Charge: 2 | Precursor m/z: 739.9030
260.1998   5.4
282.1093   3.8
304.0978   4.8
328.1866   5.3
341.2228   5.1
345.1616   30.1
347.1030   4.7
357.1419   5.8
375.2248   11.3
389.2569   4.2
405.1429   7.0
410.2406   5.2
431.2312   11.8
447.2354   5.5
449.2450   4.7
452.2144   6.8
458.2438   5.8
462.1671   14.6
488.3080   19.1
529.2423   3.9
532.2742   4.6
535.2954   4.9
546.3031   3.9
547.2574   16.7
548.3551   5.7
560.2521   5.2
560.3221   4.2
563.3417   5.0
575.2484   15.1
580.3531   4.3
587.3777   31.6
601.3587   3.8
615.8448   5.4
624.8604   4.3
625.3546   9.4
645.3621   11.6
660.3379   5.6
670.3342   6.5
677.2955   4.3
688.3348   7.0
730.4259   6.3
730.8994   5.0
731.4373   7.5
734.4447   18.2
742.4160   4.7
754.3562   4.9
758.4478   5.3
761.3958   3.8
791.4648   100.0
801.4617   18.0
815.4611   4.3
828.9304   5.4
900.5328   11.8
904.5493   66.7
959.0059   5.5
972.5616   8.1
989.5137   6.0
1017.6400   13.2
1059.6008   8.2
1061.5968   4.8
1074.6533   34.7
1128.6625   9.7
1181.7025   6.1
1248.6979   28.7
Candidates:
1) TEC(+71.04)GLLGFVLDLK | confident
PTMs: propionamide on C3
Elemental formula: C67H111N15O20S
Theoretical neutral mass: 1477.7851 Da
Explained intensity: 64%
Backbone bonds with an ion: 10 of 12
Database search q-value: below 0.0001
Measured neutral mass: 1477.791 Da
Order taken from the database: T1-E2, L12-K13
Fragment matches:
ion	m/z
y2	260.1998
internal EC(+71.04)	304.0978
internal VLD	328.1866
internal C(+71.04)GL	345.1616
y3	375.2248
b3	405.1429
internal C(+71.04)GLL	458.2438
b4	462.1671
y4	488.3080
a5	547.2574
b5	575.2484
y5	587.3777
y11-H2O(2+)	615.8448
y11(2+)	624.8604
a6	660.3379
b6	688.3348
precursor-H2O(2+)	730.8994
y6	734.4447
y7	791.4648
y8	904.5493
y9	1017.6400
y10	1074.6533
y11	1248.6979
Probably mixed in: SITFLC(+71.04)GDAGPLAVAAVLYHK [z=3] - y3 447.2354, y4 560.3221, y6 730.4259, y7 801.4617, y8 900.5328, y11 1181.7025

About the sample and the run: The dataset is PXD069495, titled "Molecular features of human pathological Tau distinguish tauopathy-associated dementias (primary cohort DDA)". Organism: Homo sapiens. The sample: material: cerebral cortex; clinical group: chronic traumatic encephalopathy; extract: sarkosyl-insoluble fraction. The sample was digested using trypsin. What were the spectra measured on? timsTOF Pro.